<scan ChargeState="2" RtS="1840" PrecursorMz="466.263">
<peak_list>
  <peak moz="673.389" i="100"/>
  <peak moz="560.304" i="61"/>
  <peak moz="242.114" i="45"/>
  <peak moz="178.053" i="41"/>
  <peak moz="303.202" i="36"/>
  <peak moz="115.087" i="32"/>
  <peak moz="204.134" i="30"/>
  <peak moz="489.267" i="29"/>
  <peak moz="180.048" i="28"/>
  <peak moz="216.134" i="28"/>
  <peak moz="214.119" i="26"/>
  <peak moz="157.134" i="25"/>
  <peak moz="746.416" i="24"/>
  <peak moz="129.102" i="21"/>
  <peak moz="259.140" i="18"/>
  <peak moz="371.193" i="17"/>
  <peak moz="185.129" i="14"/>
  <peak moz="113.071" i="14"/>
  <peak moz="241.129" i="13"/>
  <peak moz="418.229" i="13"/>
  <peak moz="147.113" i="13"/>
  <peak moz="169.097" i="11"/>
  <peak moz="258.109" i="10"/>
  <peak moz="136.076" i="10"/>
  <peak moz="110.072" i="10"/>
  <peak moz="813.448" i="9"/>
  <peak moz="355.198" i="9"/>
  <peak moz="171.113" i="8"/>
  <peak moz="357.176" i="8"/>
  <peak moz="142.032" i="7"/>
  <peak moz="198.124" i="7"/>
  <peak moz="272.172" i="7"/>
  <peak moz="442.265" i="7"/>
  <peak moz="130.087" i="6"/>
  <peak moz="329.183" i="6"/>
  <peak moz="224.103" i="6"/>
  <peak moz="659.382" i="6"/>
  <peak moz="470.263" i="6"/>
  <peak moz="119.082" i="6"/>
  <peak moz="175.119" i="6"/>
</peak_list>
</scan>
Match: TR(cit)LAADVGK [strong]
Mods: citrullination on R2
Calculated mass: 930.5134 Da
Share of listed intensity explained: 62%
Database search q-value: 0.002
Precursor neutral mass: 930.511 Da
Matched peaks:
129.102	y1-18
130.087	y1-17
147.113	y1
157.134	internal LA-28
185.129	internal LA
204.134	y2
241.129	b2-18
242.114	b2-17
258.109	internal AAD
259.140	b2
303.202	y3
355.198	b3-17
357.176	internal AADV
371.193	internal LAAD
418.229	y4
489.267	y5
560.304	y6
673.389	y7
813.448	y8-17

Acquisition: Protein digestion was performed with trypsin. These are HCD spectra acquired on Q Exactive.